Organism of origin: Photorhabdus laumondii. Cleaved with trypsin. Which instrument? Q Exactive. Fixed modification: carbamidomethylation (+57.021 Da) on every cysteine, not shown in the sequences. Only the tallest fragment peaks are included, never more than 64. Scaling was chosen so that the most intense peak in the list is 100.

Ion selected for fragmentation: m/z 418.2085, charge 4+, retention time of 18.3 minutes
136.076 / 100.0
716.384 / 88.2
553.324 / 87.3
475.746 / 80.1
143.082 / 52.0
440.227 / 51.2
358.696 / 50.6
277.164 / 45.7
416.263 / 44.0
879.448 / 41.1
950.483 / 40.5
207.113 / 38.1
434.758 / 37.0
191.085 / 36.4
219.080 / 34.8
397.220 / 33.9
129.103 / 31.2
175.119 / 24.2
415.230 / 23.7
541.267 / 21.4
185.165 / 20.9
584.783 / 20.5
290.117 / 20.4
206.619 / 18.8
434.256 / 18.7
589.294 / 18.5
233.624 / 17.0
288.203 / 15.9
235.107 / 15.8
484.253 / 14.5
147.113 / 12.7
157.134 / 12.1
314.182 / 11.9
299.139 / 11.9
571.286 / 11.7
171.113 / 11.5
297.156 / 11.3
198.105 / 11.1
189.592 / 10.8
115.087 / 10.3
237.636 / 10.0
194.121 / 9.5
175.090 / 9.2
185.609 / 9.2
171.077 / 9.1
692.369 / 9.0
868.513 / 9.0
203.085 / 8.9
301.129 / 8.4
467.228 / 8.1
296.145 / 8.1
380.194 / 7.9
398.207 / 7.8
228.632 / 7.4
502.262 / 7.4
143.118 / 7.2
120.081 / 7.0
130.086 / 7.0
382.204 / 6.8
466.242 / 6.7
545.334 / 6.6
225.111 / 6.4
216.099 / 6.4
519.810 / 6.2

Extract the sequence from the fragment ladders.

Neutral mass 1668.805 Da (precursor m/z 418.2085, 4+).

y ladder, read from the C-terminal end, beginning with water plus a proton (19.018):
y1 175.119: +156.101 = R
y2 288.203: +113.084 = L/I
y3 416.263: +128.060 = Q
y4 553.324: +137.061 = H
y5 716.384: +163.060 = Y
y6 879.448: +163.064 = Y
y7 950.483: +71.035 = A
Step from the last y ion to MH+: 719.33 = residues not identified by this step

From a start of one proton (1.007), the b ions read from the N-terminal end:
b? 314.182: +313.175 = residues not identified by this step
b? 415.230: +101.048 = T
b? 502.262: +87.032 = S
b? 589.294: +87.032 = S

Joining the ladders at b 589.294 and y 950.483: 131.04 = M

That gives [gap 313.175]TSSMAYYHQLR; these steps do not settle the rest. Each L may be isoleucine.

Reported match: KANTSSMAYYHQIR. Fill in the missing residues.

- KAN: calculated 313.175, observed 313.175
The whole peptide comes to 1668.804 Da, against 1668.805 measured.

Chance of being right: 0.99
Matched peaks: 136.076 immonium Y | 175.090 int. MA-CO | 175.119 y1 | 191.085 int. SM-CO | 203.085 int. MA | 207.113 int. AY-CO | 216.099 int. NT | 219.080 int. SM | 235.107 int. AY | 277.164 y4²⁺ | 288.203 y2 | 290.117 int. SMA | 297.156 b3-NH3 | 301.129 int. YH | 314.182 b3 | 358.696 y5²⁺ | 397.220 b4-H2O | 398.207 b4-NH3 | 415.230 b4 | 416.263 y3 | 440.227 y6²⁺ | 467.228 y7-NH3²⁺ | 475.746 y7²⁺ | 484.253 b5-H2O | 502.262 b5 | 541.267 y8²⁺ | 553.324 y4 | 571.286 b6-H2O | 584.783 y9²⁺ | 589.294 b6 | 716.384 y5 | 879.448 y6 | 950.483 y7